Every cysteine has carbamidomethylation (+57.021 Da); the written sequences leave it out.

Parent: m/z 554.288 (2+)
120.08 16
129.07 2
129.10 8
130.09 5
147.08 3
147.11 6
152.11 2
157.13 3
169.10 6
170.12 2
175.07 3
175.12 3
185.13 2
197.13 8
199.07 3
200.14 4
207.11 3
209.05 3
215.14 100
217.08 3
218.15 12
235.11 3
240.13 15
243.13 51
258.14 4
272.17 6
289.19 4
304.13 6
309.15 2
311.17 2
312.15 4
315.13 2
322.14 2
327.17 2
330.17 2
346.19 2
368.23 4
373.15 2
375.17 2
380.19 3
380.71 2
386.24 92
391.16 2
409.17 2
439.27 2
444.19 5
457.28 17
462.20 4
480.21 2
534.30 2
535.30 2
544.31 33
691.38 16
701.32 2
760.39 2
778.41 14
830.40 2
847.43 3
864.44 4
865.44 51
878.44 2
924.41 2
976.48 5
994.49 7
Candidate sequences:
  LESSFSAPAAK, probability 0.99
Chemical formula: C49H78N12O17 | Bond coverage: 10 of 10 | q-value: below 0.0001 | Stretches of unproven order: none
Fragment ions:
120.08 16 imm. F
129.07 2 ?
129.10 8 y1-H2O
130.09 5 y1-NH3
147.08 3 int. SS-CO
147.11 6 y1
152.11 2 ?
157.13 3 ?
169.10 6 int. AP
170.12 2 ?
175.07 3 int. SS
175.12 3 ?
185.13 2 ?
197.13 8 ?
199.07 3 int. ES-H2O
200.14 4 y2-H2O
207.11 3 int. SF-CO
209.05 3 ?
215.14 100 a2
217.08 3 int. ES
218.15 12 y2
235.11 3 int. SF
240.13 15 int. APA
243.13 51 b2
258.14 4 ?
272.17 6 ?
289.19 4 y3
304.13 6 int. SSF-H2O
309.15 2 ?
311.17 2 int. APAA
312.15 4 b3-H2O
315.13 2 ?
322.14 2 int. SSF
327.17 2 int. SAPA
330.17 2 ?
346.19 2 y7++
368.23 4 y4-H2O
373.15 2 ?
375.17 2 ?
380.19 3 ?
380.71 2 y8-H2O++
386.24 92 y4
391.16 2 ?
409.17 2 int. SSFS
439.27 2 ?
444.19 5 ?
457.28 17 y5
462.20 4 ?
480.21 2 ?
534.30 2 ?
535.30 2 ?
544.31 33 y6
691.38 16 y7
701.32 2 ?
760.39 2 y8-H2O
778.41 14 y8
830.40 2 ?
847.43 3 y9-H2O
864.44 4 ?
865.44 51 y9
878.44 2 ?
924.41 2 ?
976.48 5 y10-H2O
994.49 7 y10

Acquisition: Cleavage enzyme: trypsin. Fragmentation was carried out by HCD, with Q Exactive as the instrument.